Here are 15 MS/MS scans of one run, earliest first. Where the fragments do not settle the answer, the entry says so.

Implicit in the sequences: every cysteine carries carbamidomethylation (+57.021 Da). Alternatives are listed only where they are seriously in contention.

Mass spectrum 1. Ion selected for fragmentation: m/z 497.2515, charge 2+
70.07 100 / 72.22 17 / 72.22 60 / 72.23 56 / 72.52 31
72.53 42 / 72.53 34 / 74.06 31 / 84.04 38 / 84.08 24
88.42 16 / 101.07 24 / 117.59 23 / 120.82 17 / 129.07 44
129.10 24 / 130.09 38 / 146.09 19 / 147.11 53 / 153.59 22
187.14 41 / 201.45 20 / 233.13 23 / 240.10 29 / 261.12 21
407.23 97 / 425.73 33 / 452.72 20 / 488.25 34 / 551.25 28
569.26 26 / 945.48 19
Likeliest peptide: QQTAGTPYK
P(correct): 0.90
Other candidates: none found
Chemical formula: C43H68N12O15
Calculated monoisotopic mass: 992.4927 Da
Mass error: -4.3 ppm
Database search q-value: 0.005
Taxon: Nitrospira moscoviensis
Assigned peaks:
70.07 100 [Imm-P] / 72.22 17 [unassigned] / 72.22 60 [unassigned] / 72.23 56 [unassigned] / 72.52 31 [unassigned]
72.53 42 [unassigned] / 72.53 34 [unassigned] / 74.06 31 [Imm-T] / 84.04 38 [Imm-Q-NH3] / 84.08 24 [Imm-K-NH3]
88.42 16 [unassigned] / 101.07 24 [a1] / 117.59 23 [unassigned] / 120.82 17 [unassigned] / 129.07 44 [unassigned]
129.10 24 [y1-H2O] / 130.09 38 [y1-NH3] / 146.09 19 [unassigned] / 147.11 53 [y1] / 153.59 22 [unassigned]
187.14 41 [unassigned] / 201.45 20 [unassigned] / 233.13 23 [unassigned] / 240.10 29 [b2-NH3] / 261.12 21 [unassigned]
407.23 97 [y3] / 425.73 33 [unassigned] / 452.72 20 [unassigned] / 488.25 34 [precursor-H2O++] / 551.25 28 [unassigned]
569.26 26 [b6-H2O] / 945.48 19 [unassigned]

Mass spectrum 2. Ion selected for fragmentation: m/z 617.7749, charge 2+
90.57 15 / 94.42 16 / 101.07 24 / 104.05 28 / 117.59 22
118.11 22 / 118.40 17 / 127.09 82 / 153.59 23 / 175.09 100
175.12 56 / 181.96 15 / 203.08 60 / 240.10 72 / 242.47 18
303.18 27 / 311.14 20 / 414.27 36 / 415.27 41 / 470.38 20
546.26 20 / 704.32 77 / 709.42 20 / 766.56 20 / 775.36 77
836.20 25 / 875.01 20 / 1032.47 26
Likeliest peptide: AMEQAGTNEQR
P(correct): 0.99
Other candidates: none found
Chemical formula: C47H79N17O20S
Calculated monoisotopic mass: 1233.5408 Da
Mass error: -4.5 ppm
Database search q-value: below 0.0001
Taxon: Nitrospira moscoviensis
Assigned peaks:
90.57 15 [unassigned] / 94.42 16 [unassigned] / 101.07 24 [Imm-Q] / 104.05 28 [Imm-M] / 117.59 22 [unassigned]
118.11 22 [unassigned] / 118.40 17 [unassigned] / 127.09 82 [unassigned] / 153.59 23 [unassigned] / 175.09 100 [a2]
175.12 56 [y1] / 181.96 15 [unassigned] / 203.08 60 [b2] / 240.10 72 [unassigned] / 242.47 18 [unassigned]
303.18 27 [y2] / 311.14 20 [unassigned] / 414.27 36 [unassigned] / 415.27 41 [unassigned] / 470.38 20 [unassigned]
546.26 20 [y4] / 704.32 77 [y6] / 709.42 20 [unassigned] / 766.56 20 [unassigned] / 775.36 77 [y7]
836.20 25 [unassigned] / 875.01 20 [unassigned] / 1032.47 26 [y9]

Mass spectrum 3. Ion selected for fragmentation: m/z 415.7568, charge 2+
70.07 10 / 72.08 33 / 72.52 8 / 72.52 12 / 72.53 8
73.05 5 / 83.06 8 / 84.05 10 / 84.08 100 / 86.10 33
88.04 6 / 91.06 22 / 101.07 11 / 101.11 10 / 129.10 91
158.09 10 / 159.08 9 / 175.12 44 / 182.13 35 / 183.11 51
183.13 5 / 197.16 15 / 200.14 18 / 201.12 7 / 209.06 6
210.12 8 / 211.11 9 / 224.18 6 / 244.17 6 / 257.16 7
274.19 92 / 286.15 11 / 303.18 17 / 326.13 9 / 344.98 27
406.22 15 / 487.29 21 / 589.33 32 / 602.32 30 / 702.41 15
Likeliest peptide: KITVDVR
P(correct): 0.99
Other candidates: none found
Chemical formula: C36H67N11O11
Calculated monoisotopic mass: 829.5022 Da
Mass error: -3.7 ppm
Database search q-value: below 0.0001
Taxon: Nitrospira moscoviensis
Assigned peaks:
70.07 10 [unassigned] / 72.08 33 [Imm-V] / 72.52 8 [unassigned] / 72.52 12 [unassigned] / 72.53 8 [unassigned]
73.05 5 [unassigned] / 83.06 8 [unassigned] / 84.05 10 [unassigned] / 84.08 100 [Imm-K-NH3] / 86.10 33 [Imm-L/I]
88.04 6 [Imm-D] / 91.06 22 [unassigned] / 101.07 11 [unassigned] / 101.11 10 [a1] / 129.10 91 [unassigned]
158.09 10 [y1-NH3] / 159.08 9 [unassigned] / 175.12 44 [y1] / 182.13 35 [unassigned] / 183.11 51 [unassigned]
183.13 5 [unassigned] / 197.16 15 [unassigned] / 200.14 18 [unassigned] / 201.12 7 [unassigned] / 209.06 6 [unassigned]
210.12 8 [unassigned] / 211.11 9 [unassigned] / 224.18 6 [b2-H2O] / 244.17 6 [unassigned] / 257.16 7 [y2-NH3]
274.19 92 [y2] / 286.15 11 [unassigned] / 303.18 17 [unassigned] / 326.13 9 [unassigned] / 344.98 27 [unassigned]
406.22 15 [unassigned] / 487.29 21 [unassigned] / 589.33 32 [y5] / 602.32 30 [unassigned] / 702.41 15 [y6]

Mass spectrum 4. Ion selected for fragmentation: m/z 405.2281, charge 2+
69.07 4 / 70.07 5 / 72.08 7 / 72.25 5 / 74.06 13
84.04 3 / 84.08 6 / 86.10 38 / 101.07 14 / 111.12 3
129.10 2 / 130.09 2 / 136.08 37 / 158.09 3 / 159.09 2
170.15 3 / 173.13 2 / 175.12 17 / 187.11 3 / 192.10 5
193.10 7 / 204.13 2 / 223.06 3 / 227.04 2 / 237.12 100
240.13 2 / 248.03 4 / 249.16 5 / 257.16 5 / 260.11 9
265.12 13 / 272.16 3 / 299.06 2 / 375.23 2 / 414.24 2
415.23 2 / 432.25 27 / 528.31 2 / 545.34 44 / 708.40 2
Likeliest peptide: TYLGTVR
P(correct): 0.99
Other candidates: none found
Chemical formula: C36H60N10O11
Calculated monoisotopic mass: 808.4443 Da
Mass error: -3.3 ppm
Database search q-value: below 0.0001
Taxon: Nitrospira moscoviensis
Assigned peaks:
69.07 4 [unassigned] / 70.07 5 [unassigned] / 72.08 7 [Imm-V] / 72.25 5 [unassigned] / 74.06 13 [a1]
84.04 3 [unassigned] / 84.08 6 [unassigned] / 86.10 38 [Imm-L/I] / 101.07 14 [unassigned] / 111.12 3 [unassigned]
129.10 2 [unassigned] / 130.09 2 [unassigned] / 136.08 37 [Imm-Y] / 158.09 3 [y1-NH3] / 159.09 2 [unassigned]
170.15 3 [unassigned] / 173.13 2 [unassigned] / 175.12 17 [y1] / 187.11 3 [unassigned] / 192.10 5 [unassigned]
193.10 7 [unassigned] / 204.13 2 [unassigned] / 223.06 3 [unassigned] / 227.04 2 [unassigned] / 237.12 100 [a2]
240.13 2 [unassigned] / 248.03 4 [unassigned] / 249.16 5 [unassigned] / 257.16 5 [y2-NH3] / 260.11 9 [unassigned]
265.12 13 [b2] / 272.16 3 [int. LGT] / 299.06 2 [unassigned] / 375.23 2 [y3] / 414.24 2 [y4-H2O]
415.23 2 [y4-NH3] / 432.25 27 [y4] / 528.31 2 [y5-NH3] / 545.34 44 [y5] / 708.40 2 [y6]

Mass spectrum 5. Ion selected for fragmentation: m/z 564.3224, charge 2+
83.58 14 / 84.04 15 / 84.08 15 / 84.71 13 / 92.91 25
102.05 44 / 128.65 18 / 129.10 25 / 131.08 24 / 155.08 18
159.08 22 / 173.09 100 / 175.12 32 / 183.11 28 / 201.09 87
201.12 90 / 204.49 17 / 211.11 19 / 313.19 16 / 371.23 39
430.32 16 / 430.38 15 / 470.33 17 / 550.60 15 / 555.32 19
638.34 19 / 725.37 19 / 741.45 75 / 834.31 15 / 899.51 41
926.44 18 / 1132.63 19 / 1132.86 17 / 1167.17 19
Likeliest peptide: DLLTGLKPDR
P(correct): 0.75
Other candidates: none found
Assigned peaks:
83.58 14 [unassigned] / 84.04 15 [unassigned] / 84.08 15 [Imm-K-NH3] / 84.71 13 [unassigned] / 92.91 25 [unassigned]
102.05 44 [unassigned] / 128.65 18 [unassigned] / 129.10 25 [unassigned] / 131.08 24 [unassigned] / 155.08 18 [unassigned]
159.08 22 [unassigned] / 173.09 100 [unassigned] / 175.12 32 [y1] / 183.11 28 [unassigned] / 201.09 87 [unassigned]
201.12 90 [a2] / 204.49 17 [unassigned] / 211.11 19 [b2-H2O] / 313.19 16 [unassigned] / 371.23 39 [b7++]
430.32 16 [unassigned] / 430.38 15 [unassigned] / 470.33 17 [unassigned] / 550.60 15 [unassigned] / 555.32 19 [precursor-H2O++]
638.34 19 [unassigned] / 725.37 19 [unassigned] / 741.45 75 [b7] / 834.31 15 [unassigned] / 899.51 41 [y8]
926.44 18 [unassigned] / 1132.63 19 [unassigned] / 1132.86 17 [unassigned] / 1167.17 19 [unassigned]

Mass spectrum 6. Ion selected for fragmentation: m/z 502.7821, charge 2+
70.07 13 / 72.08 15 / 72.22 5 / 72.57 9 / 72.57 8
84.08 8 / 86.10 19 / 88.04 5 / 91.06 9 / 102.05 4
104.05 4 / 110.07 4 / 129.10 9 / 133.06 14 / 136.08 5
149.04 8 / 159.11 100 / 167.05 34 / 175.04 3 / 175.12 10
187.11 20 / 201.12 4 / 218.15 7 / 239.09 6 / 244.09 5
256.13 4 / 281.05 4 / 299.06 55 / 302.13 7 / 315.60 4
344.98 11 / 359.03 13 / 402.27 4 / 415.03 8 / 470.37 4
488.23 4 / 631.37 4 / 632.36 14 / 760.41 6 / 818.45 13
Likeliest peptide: SVSVTEAIAK
P(correct): 0.90
Other candidates: none found
Chemical formula: C43H77N11O16
Calculated monoisotopic mass: 1003.5550 Da
Mass error: -5.3 ppm
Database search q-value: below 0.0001
Taxon: Nitrospira moscoviensis
Assigned peaks:
70.07 13 [unassigned] / 72.08 15 [Imm-V] / 72.22 5 [unassigned] / 72.57 9 [unassigned] / 72.57 8 [unassigned]
84.08 8 [Imm-K-NH3] / 86.10 19 [Imm-L/I] / 88.04 5 [unassigned] / 91.06 9 [unassigned] / 102.05 4 [Imm-E]
104.05 4 [unassigned] / 110.07 4 [unassigned] / 129.10 9 [y1-H2O] / 133.06 14 [unassigned] / 136.08 5 [unassigned]
149.04 8 [unassigned] / 159.11 100 [a2] / 167.05 34 [unassigned] / 175.04 3 [unassigned] / 175.12 10 [unassigned]
187.11 20 [b2] / 201.12 4 [y2-NH3] / 218.15 7 [y2] / 239.09 6 [unassigned] / 244.09 5 [unassigned]
256.13 4 [b3-H2O] / 281.05 4 [unassigned] / 299.06 55 [unassigned] / 302.13 7 [int. TEA] / 315.60 4 [unassigned]
344.98 11 [unassigned] / 359.03 13 [unassigned] / 402.27 4 [y4] / 415.03 8 [unassigned] / 470.37 4 [unassigned]
488.23 4 [unassigned] / 631.37 4 [unassigned] / 632.36 14 [y6] / 760.41 6 [unassigned] / 818.45 13 [y8]

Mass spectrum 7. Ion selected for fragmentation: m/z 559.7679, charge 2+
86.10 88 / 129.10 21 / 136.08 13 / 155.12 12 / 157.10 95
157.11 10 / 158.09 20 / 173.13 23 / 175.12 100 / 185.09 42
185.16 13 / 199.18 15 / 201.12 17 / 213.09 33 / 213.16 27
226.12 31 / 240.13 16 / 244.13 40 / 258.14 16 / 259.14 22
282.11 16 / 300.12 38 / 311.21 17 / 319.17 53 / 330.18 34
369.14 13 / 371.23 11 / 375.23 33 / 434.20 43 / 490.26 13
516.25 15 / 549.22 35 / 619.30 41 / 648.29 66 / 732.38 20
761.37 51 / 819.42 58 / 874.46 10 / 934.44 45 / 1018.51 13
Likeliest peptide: SPDSIEDSIR
P(correct): 0.99
Other candidates: none found
Chemical formula: C45H75N13O20
Calculated monoisotopic mass: 1117.5251 Da
Mass error: -3.5 ppm
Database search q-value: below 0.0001
Taxon: Nitrospira moscoviensis
Assigned peaks:
86.10 88 [Imm-L/I] / 129.10 21 [unassigned] / 136.08 13 [unassigned] / 155.12 12 [unassigned] / 157.10 95 [a2]
157.11 10 [y1-H2O] / 158.09 20 [y1-NH3] / 173.13 23 [int. SI-CO] / 175.12 100 [y1] / 185.09 42 [b2]
185.16 13 [unassigned] / 199.18 15 [unassigned] / 201.12 17 [int. SI] / 213.09 33 [int. PD] / 213.16 27 [unassigned]
226.12 31 [unassigned] / 240.13 16 [unassigned] / 244.13 40 [unassigned] / 258.14 16 [unassigned] / 259.14 22 [unassigned]
282.11 16 [b3-H2O] / 300.12 38 [b3] / 311.21 17 [unassigned] / 319.17 53 [unassigned] / 330.18 34 [unassigned]
369.14 13 [b4-H2O] / 371.23 11 [unassigned] / 375.23 33 [y3] / 434.20 43 [unassigned] / 490.26 13 [y4]
516.25 15 [y9++] / 549.22 35 [unassigned] / 619.30 41 [y5] / 648.29 66 [unassigned] / 732.38 20 [y6]
761.37 51 [unassigned] / 819.42 58 [y7] / 874.46 10 [unassigned] / 934.44 45 [y8] / 1018.51 13 [unassigned]

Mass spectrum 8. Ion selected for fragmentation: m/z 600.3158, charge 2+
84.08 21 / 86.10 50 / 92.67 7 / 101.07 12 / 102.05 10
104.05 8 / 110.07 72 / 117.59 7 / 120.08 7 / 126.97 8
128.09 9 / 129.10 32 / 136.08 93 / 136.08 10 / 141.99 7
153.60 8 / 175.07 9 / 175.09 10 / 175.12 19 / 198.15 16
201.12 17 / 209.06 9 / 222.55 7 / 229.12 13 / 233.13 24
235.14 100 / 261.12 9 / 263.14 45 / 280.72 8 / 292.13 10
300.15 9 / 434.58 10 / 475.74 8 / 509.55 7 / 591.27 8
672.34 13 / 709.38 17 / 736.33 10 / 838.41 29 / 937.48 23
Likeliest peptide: VYVEAYQVTK
P(correct): 0.90
Other candidates: none found
Chemical formula: C56H86N12O17
Calculated monoisotopic mass: 1198.6234 Da
Mass error: -5.3 ppm
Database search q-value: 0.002
Taxon: Nitrospira moscoviensis
Assigned peaks:
84.08 21 [Imm-K-NH3] / 86.10 50 [unassigned] / 92.67 7 [unassigned] / 101.07 12 [Imm-Q] / 102.05 10 [Imm-E]
104.05 8 [unassigned] / 110.07 72 [unassigned] / 117.59 7 [unassigned] / 120.08 7 [unassigned] / 126.97 8 [unassigned]
128.09 9 [unassigned] / 129.10 32 [y1-H2O] / 136.08 93 [Imm-Y] / 136.08 10 [unassigned] / 141.99 7 [unassigned]
153.60 8 [unassigned] / 175.07 9 [unassigned] / 175.09 10 [unassigned] / 175.12 19 [unassigned] / 198.15 16 [unassigned]
201.12 17 [unassigned] / 209.06 9 [unassigned] / 222.55 7 [unassigned] / 229.12 13 [unassigned] / 233.13 24 [unassigned]
235.14 100 [a2] / 261.12 9 [unassigned] / 263.14 45 [b2] / 280.72 8 [unassigned] / 292.13 10 [unassigned]
300.15 9 [int. VEA] / 434.58 10 [unassigned] / 475.74 8 [unassigned] / 509.55 7 [unassigned] / 591.27 8 [unassigned]
672.34 13 [unassigned] / 709.38 17 [y6] / 736.33 10 [unassigned] / 838.41 29 [y7] / 937.48 23 [y8]

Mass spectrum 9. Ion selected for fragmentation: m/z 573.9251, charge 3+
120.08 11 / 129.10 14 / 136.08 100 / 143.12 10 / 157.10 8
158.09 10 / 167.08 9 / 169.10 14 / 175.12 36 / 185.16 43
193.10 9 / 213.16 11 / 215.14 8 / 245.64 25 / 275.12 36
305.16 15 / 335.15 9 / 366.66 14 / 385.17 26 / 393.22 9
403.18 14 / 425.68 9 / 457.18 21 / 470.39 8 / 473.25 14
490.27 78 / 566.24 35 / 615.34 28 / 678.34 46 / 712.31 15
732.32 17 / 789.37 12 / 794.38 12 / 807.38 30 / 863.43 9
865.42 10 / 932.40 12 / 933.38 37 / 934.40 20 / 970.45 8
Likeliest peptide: HHQYPSYEGMPAFR
P(correct): 0.99
Other candidates: none found
Chemical formula: C78H106N22O21S
Calculated monoisotopic mass: 1718.7624 Da
Mass error: -5.2 ppm
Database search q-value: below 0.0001
Taxon: Nitrospira moscoviensis
Assigned peaks:
120.08 11 [Imm-F] / 129.10 14 [unassigned] / 136.08 100 [Imm-Y] / 143.12 10 [unassigned] / 157.10 8 [unassigned]
158.09 10 [y1-NH3] / 167.08 9 [unassigned] / 169.10 14 [int. PA] / 175.12 36 [y1] / 185.16 43 [unassigned]
193.10 9 [unassigned] / 213.16 11 [unassigned] / 215.14 8 [unassigned] / 245.64 25 [y4++] / 275.12 36 [b2]
305.16 15 [y2-NH3] / 335.15 9 [unassigned] / 366.66 14 [b6-H2O++] / 385.17 26 [b3-H2O] / 393.22 9 [y3]
403.18 14 [b3] / 425.68 9 [unassigned] / 457.18 21 [unassigned] / 470.39 8 [unassigned] / 473.25 14 [y4-NH3]
490.27 78 [y4] / 566.24 35 [b4] / 615.34 28 [unassigned] / 678.34 46 [y6] / 712.31 15 [unassigned]
732.32 17 [b6-H2O] / 789.37 12 [y7-H2O] / 794.38 12 [unassigned] / 807.38 30 [y7] / 863.43 9 [unassigned]
865.42 10 [unassigned] / 932.40 12 [unassigned] / 933.38 37 [unassigned] / 934.40 20 [unassigned] / 970.45 8 [y8]

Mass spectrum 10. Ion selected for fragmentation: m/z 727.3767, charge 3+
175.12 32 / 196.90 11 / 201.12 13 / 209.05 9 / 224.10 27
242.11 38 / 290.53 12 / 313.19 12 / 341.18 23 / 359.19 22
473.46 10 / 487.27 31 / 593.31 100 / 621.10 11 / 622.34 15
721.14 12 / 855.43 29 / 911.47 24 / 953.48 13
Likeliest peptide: GTTVIVATHDPDVMAQVNRR
P(correct): 0.60
Other candidates: none found
Assigned peaks:
175.12 32 [y1] / 196.90 11 [unassigned] / 201.12 13 [int. TV] / 209.05 9 [unassigned] / 224.10 27 [unassigned]
242.11 38 [b3-H2O] / 290.53 12 [unassigned] / 313.19 12 [unassigned] / 341.18 23 [b4-H2O] / 359.19 22 [b4]
473.46 10 [unassigned] / 487.27 31 [y8++] / 593.31 100 [y10++] / 621.10 11 [unassigned] / 622.34 15 [unassigned]
721.14 12 [unassigned] / 855.43 29 [unassigned] / 911.47 24 [y16++] / 953.48 13 [unassigned]

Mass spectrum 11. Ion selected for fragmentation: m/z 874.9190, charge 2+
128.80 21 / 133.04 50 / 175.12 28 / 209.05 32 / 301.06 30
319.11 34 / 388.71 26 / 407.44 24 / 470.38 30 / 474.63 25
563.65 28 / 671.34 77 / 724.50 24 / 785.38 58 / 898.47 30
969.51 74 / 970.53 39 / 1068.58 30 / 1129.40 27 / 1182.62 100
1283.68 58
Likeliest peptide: TGCFTGGVAINPVNGER
P(correct): 0.99
Other candidates: none found
Chemical formula: C73H117N23O25S
Calculated monoisotopic mass: 1747.8312 Da
Mass error: -4.4 ppm
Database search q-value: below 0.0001
Taxon: Nitrospira moscoviensis
Assigned peaks:
128.80 21 [unassigned] / 133.04 50 [Imm-C(cam)] / 175.12 28 [y1] / 209.05 32 [unassigned] / 301.06 30 [unassigned]
319.11 34 [b3] / 388.71 26 [unassigned] / 407.44 24 [unassigned] / 470.38 30 [unassigned] / 474.63 25 [unassigned]
563.65 28 [unassigned] / 671.34 77 [y6] / 724.50 24 [unassigned] / 785.38 58 [y7] / 898.47 30 [y8]
969.51 74 [y9] / 970.53 39 [unassigned] / 1068.58 30 [y10] / 1129.40 27 [unassigned] / 1182.62 100 [y12]
1283.68 58 [y13]

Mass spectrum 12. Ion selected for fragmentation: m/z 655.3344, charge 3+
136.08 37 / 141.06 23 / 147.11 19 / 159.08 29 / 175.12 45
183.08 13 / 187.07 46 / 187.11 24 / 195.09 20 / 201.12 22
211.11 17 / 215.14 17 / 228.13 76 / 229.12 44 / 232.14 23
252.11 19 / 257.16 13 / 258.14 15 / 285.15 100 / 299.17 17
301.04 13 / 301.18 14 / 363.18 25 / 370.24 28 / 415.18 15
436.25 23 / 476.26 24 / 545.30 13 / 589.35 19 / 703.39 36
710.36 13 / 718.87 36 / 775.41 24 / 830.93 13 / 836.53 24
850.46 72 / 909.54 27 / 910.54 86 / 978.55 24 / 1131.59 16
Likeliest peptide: ADVELGGTDQKFNLLMGR
P(correct): 0.99
Other candidates: none found
Chemical formula: C84H138N24O28S
Calculated monoisotopic mass: 1962.9833 Da
Mass error: -1.0 ppm
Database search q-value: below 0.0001
Taxon: Nitrospira moscoviensis
Assigned peaks:
136.08 37 [unassigned] / 141.06 23 [unassigned] / 147.11 19 [unassigned] / 159.08 29 [a2] / 175.12 45 [y1]
183.08 13 [unassigned] / 187.07 46 [b2] / 187.11 24 [unassigned] / 195.09 20 [unassigned] / 201.12 22 [int. VE-CO]
211.11 17 [int. VE-H2O] / 215.14 17 [unassigned] / 228.13 76 [int. NL] / 229.12 44 [int. VE] / 232.14 23 [y2]
252.11 19 [unassigned] / 257.16 13 [int. QK] / 258.14 15 [a3] / 285.15 100 [unassigned] / 299.17 17 [unassigned]
301.04 13 [unassigned] / 301.18 14 [unassigned] / 363.18 25 [y3] / 370.24 28 [unassigned] / 415.18 15 [b4]
436.25 23 [unassigned] / 476.26 24 [y4] / 545.30 13 [unassigned] / 589.35 19 [y5] / 703.39 36 [y6]
710.36 13 [unassigned] / 718.87 36 [y13++] / 775.41 24 [y14++] / 830.93 13 [y15-H2O++] / 836.53 24 [unassigned]
850.46 72 [y7] / 909.54 27 [unassigned] / 910.54 86 [unassigned] / 978.55 24 [y8] / 1131.59 16 [unassigned]

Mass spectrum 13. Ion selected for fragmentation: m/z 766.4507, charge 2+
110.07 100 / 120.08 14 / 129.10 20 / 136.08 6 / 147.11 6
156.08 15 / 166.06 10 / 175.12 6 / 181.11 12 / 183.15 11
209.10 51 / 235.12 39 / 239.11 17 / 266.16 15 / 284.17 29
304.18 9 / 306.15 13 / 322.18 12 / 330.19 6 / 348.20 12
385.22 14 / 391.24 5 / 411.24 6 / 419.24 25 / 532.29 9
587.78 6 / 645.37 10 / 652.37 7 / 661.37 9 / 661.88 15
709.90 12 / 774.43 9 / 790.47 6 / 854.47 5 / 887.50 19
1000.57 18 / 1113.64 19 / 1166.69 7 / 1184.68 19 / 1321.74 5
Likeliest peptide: IPHAILLEIFTHK
P(correct): 0.99
Other candidates: none found
Chemical formula: C74H118N18O17
Calculated monoisotopic mass: 1530.8922 Da
Mass error: -3.5 ppm
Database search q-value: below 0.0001
Taxon: Nitrospira moscoviensis
Assigned peaks:
110.07 100 [Imm-H] / 120.08 14 [Imm-F] / 129.10 20 [y1-H2O] / 136.08 6 [unassigned] / 147.11 6 [y1]
156.08 15 [unassigned] / 166.06 10 [unassigned] / 175.12 6 [unassigned] / 181.11 12 [int. HA-CO] / 183.15 11 [a2]
209.10 51 [int. HA] / 235.12 39 [int. PH] / 239.11 17 [int. TH] / 266.16 15 [y2-H2O] / 284.17 29 [y2]
304.18 9 [unassigned] / 306.15 13 [int. PHA] / 322.18 12 [int. HAI] / 330.19 6 [b3-H2O] / 348.20 12 [b3]
385.22 14 [y3] / 391.24 5 [a4] / 411.24 6 [unassigned] / 419.24 25 [b4] / 532.29 9 [y4]
587.78 6 [unassigned] / 645.37 10 [y5] / 652.37 7 [y11-H2O++] / 661.37 9 [unassigned] / 661.88 15 [unassigned]
709.90 12 [y12++] / 774.43 9 [unassigned] / 790.47 6 [unassigned] / 854.47 5 [unassigned] / 887.50 19 [y7]
1000.57 18 [y8] / 1113.64 19 [unassigned] / 1166.69 7 [y10-H2O] / 1184.68 19 [unassigned] / 1321.74 5 [unassigned]

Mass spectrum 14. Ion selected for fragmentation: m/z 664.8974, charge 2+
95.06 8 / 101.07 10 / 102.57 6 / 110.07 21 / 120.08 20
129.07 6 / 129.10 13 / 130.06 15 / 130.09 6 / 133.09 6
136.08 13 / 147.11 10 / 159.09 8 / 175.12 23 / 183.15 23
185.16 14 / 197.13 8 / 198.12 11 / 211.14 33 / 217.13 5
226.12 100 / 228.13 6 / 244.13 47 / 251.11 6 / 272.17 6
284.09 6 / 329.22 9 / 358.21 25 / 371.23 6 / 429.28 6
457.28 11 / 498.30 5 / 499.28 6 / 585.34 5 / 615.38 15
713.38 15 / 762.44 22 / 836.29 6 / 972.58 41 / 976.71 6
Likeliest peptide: GSVIPLFVQQIK
P(correct): 0.90
Other candidates: none found
Chemical formula: C63H105N15O16
Calculated monoisotopic mass: 1327.7864 Da
Mass error: -4.6 ppm
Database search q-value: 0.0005
Taxon: Nitrospira moscoviensis
Assigned peaks:
95.06 8 [unassigned] / 101.07 10 [Imm-Q] / 102.57 6 [unassigned] / 110.07 21 [unassigned] / 120.08 20 [Imm-F]
129.07 6 [unassigned] / 129.10 13 [y1-H2O] / 130.06 15 [unassigned] / 130.09 6 [y1-NH3] / 133.09 6 [unassigned]
136.08 13 [unassigned] / 147.11 10 [y1] / 159.09 8 [unassigned] / 175.12 23 [unassigned] / 183.15 23 [int. IP-CO]
185.16 14 [unassigned] / 197.13 8 [unassigned] / 198.12 11 [unassigned] / 211.14 33 [int. IP] / 217.13 5 [unassigned]
226.12 100 [b3-H2O] / 228.13 6 [int. VQ] / 244.13 47 [b3] / 251.11 6 [unassigned] / 272.17 6 [unassigned]
284.09 6 [unassigned] / 329.22 9 [unassigned] / 358.21 25 [int. PLF] / 371.23 6 [y3-NH3] / 429.28 6 [unassigned]
457.28 11 [int. PLFV] / 498.30 5 [y4-H2O] / 499.28 6 [y4-NH3] / 585.34 5 [int. PLFVQ] / 615.38 15 [y5]
713.38 15 [unassigned] / 762.44 22 [y6] / 836.29 6 [unassigned] / 972.58 41 [y8] / 976.71 6 [unassigned]

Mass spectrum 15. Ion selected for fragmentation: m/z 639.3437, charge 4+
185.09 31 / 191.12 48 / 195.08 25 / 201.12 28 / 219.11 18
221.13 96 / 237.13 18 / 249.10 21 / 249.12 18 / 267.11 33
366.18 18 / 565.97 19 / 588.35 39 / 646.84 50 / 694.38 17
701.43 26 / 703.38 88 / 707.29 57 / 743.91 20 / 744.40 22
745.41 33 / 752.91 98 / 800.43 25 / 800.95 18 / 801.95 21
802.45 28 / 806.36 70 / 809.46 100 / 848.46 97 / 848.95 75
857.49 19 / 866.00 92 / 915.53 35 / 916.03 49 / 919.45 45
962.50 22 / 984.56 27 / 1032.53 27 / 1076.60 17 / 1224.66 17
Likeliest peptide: ETDLEHVILVLNTIRGDRDFAK
P(correct): 0.90
Other candidates: none found
Chemical formula: C112H184N32O36
Calculated monoisotopic mass: 2553.3551 Da
Mass error: -3.7 ppm
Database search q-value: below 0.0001
Taxon: Nitrospira moscoviensis
Assigned peaks:
185.09 31 [unassigned] / 191.12 48 [int. FA-CO] / 195.08 25 [unassigned] / 201.12 28 [y2-NH3] / 219.11 18 [int. FA]
221.13 96 [unassigned] / 237.13 18 [int. HV] / 249.10 21 [int. EH-H2O] / 249.12 18 [unassigned] / 267.11 33 [int. EH]
366.18 18 [int. EHV] / 565.97 19 [unassigned] / 588.35 39 [unassigned] / 646.84 50 [y11++] / 694.38 17 [y12-H2O++]
701.43 26 [unassigned] / 703.38 88 [y12++] / 707.29 57 [unassigned] / 743.91 20 [y13-H2O++] / 744.40 22 [y13-NH3++]
745.41 33 [unassigned] / 752.91 98 [y13++] / 800.43 25 [unassigned] / 800.95 18 [unassigned] / 801.95 21 [unassigned]
802.45 28 [unassigned] / 806.36 70 [b7-H2O] / 809.46 100 [y14++] / 848.46 97 [unassigned] / 848.95 75 [unassigned]
857.49 19 [y15-NH3++] / 866.00 92 [y15++] / 915.53 35 [y16++] / 916.03 49 [y16++ isotope] / 919.45 45 [b8-H2O]
962.50 22 [unassigned] / 984.56 27 [unassigned] / 1032.53 27 [b9-H2O] / 1076.60 17 [unassigned] / 1224.66 17 [unassigned]

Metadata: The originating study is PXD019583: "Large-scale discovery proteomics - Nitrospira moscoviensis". The sample was taken from Nitrospira moscoviensis. The sample: run type: fraction series; strain: M-1; genome: NZ_CP011801.1; material: cells; medium: NOB mineral salts medium with nitrite; setting: membrane bioreactor, steady state; extract: soluble protein fraction, high pH reversed-phase fractionated; fraction: high pH fraction 8. The peptides result from digestion with trypsin. The instrument was Q Exactive.